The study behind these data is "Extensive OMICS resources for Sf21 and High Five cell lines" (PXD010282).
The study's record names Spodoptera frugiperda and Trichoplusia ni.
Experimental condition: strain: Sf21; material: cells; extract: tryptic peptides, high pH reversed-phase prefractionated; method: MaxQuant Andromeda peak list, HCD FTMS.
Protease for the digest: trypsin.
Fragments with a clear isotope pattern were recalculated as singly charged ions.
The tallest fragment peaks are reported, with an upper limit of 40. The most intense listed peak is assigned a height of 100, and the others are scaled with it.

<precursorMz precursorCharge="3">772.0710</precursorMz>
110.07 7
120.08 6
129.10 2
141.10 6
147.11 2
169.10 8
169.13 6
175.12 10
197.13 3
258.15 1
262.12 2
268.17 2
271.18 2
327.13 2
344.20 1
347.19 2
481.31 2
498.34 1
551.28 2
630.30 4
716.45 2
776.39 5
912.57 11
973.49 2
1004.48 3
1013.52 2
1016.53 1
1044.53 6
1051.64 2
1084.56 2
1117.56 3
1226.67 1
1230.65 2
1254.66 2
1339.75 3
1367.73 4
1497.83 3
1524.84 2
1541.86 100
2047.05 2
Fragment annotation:
* 147.11 = y1+ +K
* 347.19 = y3+ +AE
* 551.28 = y5+ +GF
* 776.39 = y7+ +PQ
* 1004.48 = y9+ +NN
* 1117.56 = y10+ +I
* 1230.65 = y11+ +L
* 2047.05 = y18+
* 169.10 = b2+ +AP
* 268.17 = b3+ +V
* 1084.56 = b10+
* 129.10 = y1-H2O+
* 258.15 = y2-H2O+
* 141.10 = a2+
* 344.20 = int(PVF)
* 110.07 = immonium H
* 120.08 = immonium F
Interpretation: APVFNFSALHLINNPQGFAEK 99%
Mods: none | Molecular formula: C108H160N28O29 | Calculated monoisotopic mass: 2313.1906 Da | Precursor mass error: +0.2 ppm | Bond coverage: 9 of 20 | Neutral mass: 2313.191 Da | Residues whose order the peaks leave open: A1-P2, F4-H10, P15-Q16, G17-F18, A19-E20